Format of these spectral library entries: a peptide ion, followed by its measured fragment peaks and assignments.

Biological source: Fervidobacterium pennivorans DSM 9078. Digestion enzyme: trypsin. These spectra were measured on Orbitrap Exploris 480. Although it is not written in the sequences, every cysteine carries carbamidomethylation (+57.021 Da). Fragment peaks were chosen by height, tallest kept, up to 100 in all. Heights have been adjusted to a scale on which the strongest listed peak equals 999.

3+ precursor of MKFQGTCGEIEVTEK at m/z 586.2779
120.081 290 immonium F
129.102 999 y1-H2O
130.087 201 y1-NH3
133.043 397 immonium C(cam)
141.066 56
143.118 59
147.113 545 y1
159.077 73
165.103 68
183.113 56
185.165 460
186.088 45
187.071 102
197.128 42
201.124 80
213.160 168
215.140 85
218.059 82
226.534 131
226.565 295
229.118 47
231.098 50
232.112 109
243.079 101
243.134 142
246.129 195
246.180 137
249.099 62
258.145 125 y2-H2O
260.107 332
260.143 126 b2
267.108 61
274.124 41
276.158 126 y2
312.155 79
347.102 100 int. CGE
371.164 39
377.203 428 y3
406.708 40
407.213 98 b3
409.244 43
414.741 93
415.245 166
432.228 53
434.203 39 int. FQGT
458.260 61 y4-H2O
470.759 155
476.271 338 y4
479.266 59
479.765 96
523.745 47 y9-H2O++
527.249 44
532.754 39 y9++
535.274 42 b4
536.300 63
544.354 42
569.281 85
605.314 532 y5
626.328 42
640.308 70
652.301 54
652.814 41
675.334 54 b6-H2O
676.319 69 b6-NH3
687.829 40
691.409 87
692.411 127
693.327 44
694.332 60
698.370 41
713.346 78
718.398 459 y6
760.428 39
798.382 371
801.402 40
811.416 125
812.412 297
813.404 149 y14++
813.892 44
823.461 64
828.469 68
829.471 166
830.453 95
847.441 99 y7
886.458 59 y8-H2O
904.461 399 y8
908.394 40
911.464 415
913.485 55
924.496 52
925.497 226
940.501 40
957.521 95
958.514 247
1021.448 49
1024.567 50
1039.434 154 b9
1064.489 119 y9
1222.550 46 y11
1223.591 41
Reliability: firm, 99%

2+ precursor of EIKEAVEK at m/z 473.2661
129.066 52
129.102 999 y1-H2O
130.051 12
130.086 295 y1-NH3
143.118 13 int. AV-CO
147.113 428 y1
158.093 12
170.118 10
171.114 19 int. AV
175.119 73
183.149 39
186.124 17
195.112 29
197.128 176
201.087 48 int. EA
201.124 22
212.139 25
213.124 33
214.118 54
215.139 420 a2
222.124 16
225.124 20 b2-H2O
226.560 109
228.134 125
228.166 15
229.131 43
240.133 108
241.117 19
242.187 17 int. IK
243.134 30 b2
244.165 40
246.156 247
246.182 61
254.150 20
258.145 234 y2-H2O
260.196 23
276.155 162 y2
282.144 22 int. EAV-H2O
288.204 17
300.155 57 int. EAV
312.687 11
313.189 13
327.203 30
329.181 15 int. KEA
343.198 24 y6-H2O++
343.690 83 y6-NH3++
352.203 120 y6++
353.219 33 b3-H2O
360.225 31
371.231 11 b3
375.223 57 y3
399.220 10
400.254 15
408.746 51 y7++
413.734 11
421.739 16
428.251 94 y4-H2O
429.198 20 int. EAVE
439.234 16
440.213 31
446.260 157 y4
452.286 15
454.266 24
455.260 40
455.749 31
457.240 19
464.259 587 prec-H2O++
482.260 113 b4-H2O
500.274 21 b4
503.283 12
525.308 21
529.294 16
535.286 16
539.280 16
553.297 119 b5-H2O
557.291 117 y5-H2O
571.306 25 b5
575.303 263 y5
593.293 21
601.294 14
624.370 63
632.256 12
652.363 76 b6-H2O
670.379 23 b6
682.345 15
685.385 32 y6-H2O
703.397 344 y6
716.392 32
729.387 39
764.386 10
781.411 30 b7-H2O
799.415 16 b7
815.450 19
816.473 37 y7
826.461 12
860.955 10
Reliability: firm, 99%